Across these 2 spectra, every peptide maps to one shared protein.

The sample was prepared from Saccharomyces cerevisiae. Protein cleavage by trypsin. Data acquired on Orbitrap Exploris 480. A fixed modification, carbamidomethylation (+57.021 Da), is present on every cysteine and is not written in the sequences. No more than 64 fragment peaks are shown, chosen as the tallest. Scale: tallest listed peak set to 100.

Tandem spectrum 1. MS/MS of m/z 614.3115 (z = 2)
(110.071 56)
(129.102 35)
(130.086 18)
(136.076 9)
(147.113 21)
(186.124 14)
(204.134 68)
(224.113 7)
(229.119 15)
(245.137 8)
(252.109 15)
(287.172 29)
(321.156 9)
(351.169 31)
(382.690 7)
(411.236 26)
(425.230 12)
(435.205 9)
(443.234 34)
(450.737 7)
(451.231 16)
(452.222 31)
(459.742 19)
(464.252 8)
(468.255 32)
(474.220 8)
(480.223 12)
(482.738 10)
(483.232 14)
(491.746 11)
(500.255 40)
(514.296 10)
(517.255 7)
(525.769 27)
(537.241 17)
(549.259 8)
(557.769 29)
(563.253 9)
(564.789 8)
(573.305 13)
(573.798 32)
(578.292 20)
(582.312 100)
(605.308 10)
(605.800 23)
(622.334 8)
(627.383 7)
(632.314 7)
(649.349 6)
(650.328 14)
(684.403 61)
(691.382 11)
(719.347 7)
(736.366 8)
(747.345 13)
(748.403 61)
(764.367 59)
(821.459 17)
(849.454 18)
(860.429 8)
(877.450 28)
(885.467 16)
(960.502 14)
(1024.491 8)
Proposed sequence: LDNHGLNIM[+15.9949]GK
Reliability: 99%
Peak annotations:
- 147.113: y1
- 204.134: y2
- 351.169: y3
- 464.252: y4
- 578.292: y5
- 691.382: y6
- 748.403: y7
- 885.467: y8
- 443.234: y8++
- 500.255: y9++
- 557.769: y10++
- 229.119: b2
- 480.223: b4
- 537.241: b5
- 650.328: b6
- 764.367: b7
- 382.690: b7++
- 877.450: b8
- 1024.491: b9
- 129.102: y1-H2O
- 130.086: y1-NH3
- 186.124: y2-H2O
- 287.172: y3-CH4SO
- 514.296: y5-CH4SO
- 627.383: y6-CH4SO
- 684.403: y7-CH4SO
- 821.459: y8-CH4SO
- 411.236: y8-CH4SO++
- 468.255: y9-CH4SO++
- 491.746: y9-NH3++
- 525.769: y10-CH4SO++
- 549.259: y10-NH3++
- 632.314: b6-H2O
- 747.345: b7-NH3
- 860.429: b8-NH3
- 452.222: a4
- 622.334: a6
- 849.454: a8
- 582.312: parent-CH4SO++
- 605.308: parent-H2O++
- 605.800: parent-NH3++
- 224.113: internal NH-CO
- 252.109: internal NH
- 110.071: immonium H

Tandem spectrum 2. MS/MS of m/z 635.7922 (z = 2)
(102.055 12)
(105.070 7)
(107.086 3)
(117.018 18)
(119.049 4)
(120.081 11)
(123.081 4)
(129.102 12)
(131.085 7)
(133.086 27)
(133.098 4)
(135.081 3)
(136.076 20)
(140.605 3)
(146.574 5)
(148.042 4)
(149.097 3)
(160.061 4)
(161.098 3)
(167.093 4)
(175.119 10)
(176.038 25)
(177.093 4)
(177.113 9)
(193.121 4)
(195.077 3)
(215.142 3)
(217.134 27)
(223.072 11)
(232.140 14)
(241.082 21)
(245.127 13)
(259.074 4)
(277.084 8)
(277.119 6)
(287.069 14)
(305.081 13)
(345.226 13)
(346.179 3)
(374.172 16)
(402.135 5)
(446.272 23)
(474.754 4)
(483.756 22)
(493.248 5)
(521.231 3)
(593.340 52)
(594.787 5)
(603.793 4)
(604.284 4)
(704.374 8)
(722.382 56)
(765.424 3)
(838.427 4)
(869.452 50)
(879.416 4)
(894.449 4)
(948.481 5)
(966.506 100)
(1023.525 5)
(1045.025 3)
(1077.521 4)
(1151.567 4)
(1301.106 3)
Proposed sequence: [+27.9949]-M[+15.9949]EPFEFTLGR
Reliability: 90%
Peak annotations:
- 175.119: y1
- 232.140: y2
- 345.226: y3
- 446.272: y4
- 593.340: y5
- 722.382: y6
- 869.452: y7
- 966.506: y8
- 483.756: y8++
- 176.038: b1
- 305.081: b2
- 402.135: b3
- 704.374: y6-H2O
- 474.754: y8-H2O++
- 241.082: b2-CH4SO
- 287.069: b2-H2O
- 148.042: a1
- 277.084: a2
- 603.793: parent-CH4SO++
- 217.134: internal PF-CO
- 245.127: internal PF
- 277.119: internal FE
- 374.172: internal EPF
- 102.055: immonium E
- 120.081: immonium F

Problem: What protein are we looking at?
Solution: Large ribosomal subunit protein mL44 (MRPL3, P36516).

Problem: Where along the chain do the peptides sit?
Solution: LDNHGLNIMGK (150-160), MEPFEFTLGR (219-228).

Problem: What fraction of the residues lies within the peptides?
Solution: Covered residues: 21/390 (5%).